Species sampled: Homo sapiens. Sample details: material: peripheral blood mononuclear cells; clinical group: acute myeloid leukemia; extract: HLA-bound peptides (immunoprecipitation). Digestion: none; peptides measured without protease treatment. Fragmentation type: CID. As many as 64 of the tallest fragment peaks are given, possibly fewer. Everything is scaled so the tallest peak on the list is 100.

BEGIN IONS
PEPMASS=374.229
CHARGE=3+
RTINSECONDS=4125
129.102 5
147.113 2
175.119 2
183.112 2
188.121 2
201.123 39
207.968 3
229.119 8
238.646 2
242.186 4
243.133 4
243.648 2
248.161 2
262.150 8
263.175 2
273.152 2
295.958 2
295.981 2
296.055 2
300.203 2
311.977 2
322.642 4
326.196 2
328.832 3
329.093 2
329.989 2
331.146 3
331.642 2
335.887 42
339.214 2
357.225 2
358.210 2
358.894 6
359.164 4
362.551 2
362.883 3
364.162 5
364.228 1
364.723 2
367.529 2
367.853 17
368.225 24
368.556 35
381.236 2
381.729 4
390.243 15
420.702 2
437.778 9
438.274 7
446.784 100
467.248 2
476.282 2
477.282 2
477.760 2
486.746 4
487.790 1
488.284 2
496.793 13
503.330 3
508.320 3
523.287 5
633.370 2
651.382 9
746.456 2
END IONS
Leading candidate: DLLKKFQTK (99%)
PTMs: none; Calculated mass: 1119.6652 Da; Share of listed intensity explained: 73%; Bonds covered: 7 of 8; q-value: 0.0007; Source protein: General transcription factor IIF subunit 1 (GTF2F1, P35269); Location: 472-480; Species: Homo sapiens; Precursor neutral mass: 1119.665 Da; Order not fixed by the main ion series: F6-Q7
Fragment assignments: y1 (147.113); y2 (248.161); y4 (523.287); y4++ (262.150); y5 (651.382); y5++ (326.196); y6++ (390.243); y7++ (446.784); y8++ (503.330); y8+++ (335.887); b2 (229.119); b8++ (487.790); y1-H2O (129.102); y3-H2O (358.210); y5-H2O (633.370); y6-H2O++ (381.236); y6-NH3++ (381.729); y7-H2O++ (437.778); y7-NH3++ (438.274); b6-H2O++ (364.228); b6-NH3++ (364.723); a2 (201.123); prec-H2O+++ (368.225); prec-NH3+++ (368.556); internal LK (242.186)